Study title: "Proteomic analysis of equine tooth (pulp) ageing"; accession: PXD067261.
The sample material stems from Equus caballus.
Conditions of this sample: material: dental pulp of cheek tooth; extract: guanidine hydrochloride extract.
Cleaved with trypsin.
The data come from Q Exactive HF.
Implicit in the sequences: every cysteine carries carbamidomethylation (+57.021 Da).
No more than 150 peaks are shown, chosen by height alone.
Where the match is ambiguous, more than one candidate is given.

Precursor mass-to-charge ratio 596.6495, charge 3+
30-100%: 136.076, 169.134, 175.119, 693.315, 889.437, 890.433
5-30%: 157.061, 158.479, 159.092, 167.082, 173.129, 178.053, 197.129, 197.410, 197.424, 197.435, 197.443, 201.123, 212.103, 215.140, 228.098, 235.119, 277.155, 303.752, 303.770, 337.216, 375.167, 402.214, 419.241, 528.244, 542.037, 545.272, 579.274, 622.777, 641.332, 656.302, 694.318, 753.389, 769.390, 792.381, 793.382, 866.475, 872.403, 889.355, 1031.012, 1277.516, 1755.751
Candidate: LGPNYLQIPVNCPFR
Probability correct: 0.99
Other possibilities: none
Precursor error: +4.4 ppm | Taxon: Equus caballus | Precursor neutral mass: 1786.927 Da | Residues whose order the peaks leave open: L1-Y5, L6-I8, P13-F14
Fragment assignments: {"136.076": "Imm-Y", "169.134": "PV-CO internal", "175.119": "y1", "197.129": "PV internal", "212.103": "PN internal", "277.155": "YL internal", "375.167": "PNY internal", "402.214": "y3-NH3", "419.241": "y3", "528.244": "b5-NH3", "545.272": "b5", "579.274": "y4", "641.332": "b6-NH3", "693.315": "y5", "694.318": "y5+i", "769.390": "b7-NH3", "792.381": "y6", "793.382": "y6+i", "872.403": "y7-NH3", "889.437": "y7", "890.433": "y7+i"}